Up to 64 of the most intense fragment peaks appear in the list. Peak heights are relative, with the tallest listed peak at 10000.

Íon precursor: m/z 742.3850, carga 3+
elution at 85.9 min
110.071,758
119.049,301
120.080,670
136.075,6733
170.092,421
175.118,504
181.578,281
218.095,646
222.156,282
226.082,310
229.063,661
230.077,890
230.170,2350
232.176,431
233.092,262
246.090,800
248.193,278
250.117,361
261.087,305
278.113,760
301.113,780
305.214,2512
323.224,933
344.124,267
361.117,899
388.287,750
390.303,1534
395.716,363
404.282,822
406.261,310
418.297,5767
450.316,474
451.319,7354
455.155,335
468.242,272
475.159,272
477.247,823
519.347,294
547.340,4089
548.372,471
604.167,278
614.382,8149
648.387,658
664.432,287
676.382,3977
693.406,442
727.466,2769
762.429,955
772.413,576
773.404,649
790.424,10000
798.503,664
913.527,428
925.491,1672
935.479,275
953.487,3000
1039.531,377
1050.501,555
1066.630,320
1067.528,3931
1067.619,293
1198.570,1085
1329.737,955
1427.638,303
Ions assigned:
451.32 y1 +K[TMTpro]
614.38 y2 +Y
727.47 y3 +L
798.50 y4 +A
913.53 y5 +D
418.30 b1 +[TMTpro]-L
547.34 b2 +E
676.38 b3 +E
790.42 b4 +N
953.49 b5 +Y
1067.53 b6 +N
1198.57 b7 +M
1427.64 b9 +ND
772.41 b4-H2O
773.40 b4-NH3
935.48 b5-H2O
1050.50 b6-NH3
390.30 a1
519.35 a2
648.39 a3
762.43 a4
925.49 a5
1039.53 a6
218.10 internal NM-CO
230.08 internal ND
246.09 internal NM
250.12 internal NY-CO
278.11 internal NY
301.11 internal NDA
361.12 internal MND
475.16 internal NMND
136.08 immonium Y
305.21 tag ion
Proposed sequence: [TMTpro]-LEENYNMNDALYK[TMTpro] 0.99
PTMs: a TMTpro tag on the N-terminus and a TMTpro tag on K13
Theoretical neutral mass: 2224.1331 Da
Mass error: +0.0 ppm
Bonds covered: 12 of 12
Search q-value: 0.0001

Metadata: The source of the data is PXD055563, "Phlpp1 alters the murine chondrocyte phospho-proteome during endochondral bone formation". Biological source: Mus musculus. enzyme=trypsin. Instrument | Orbitrap Fusion Lumos.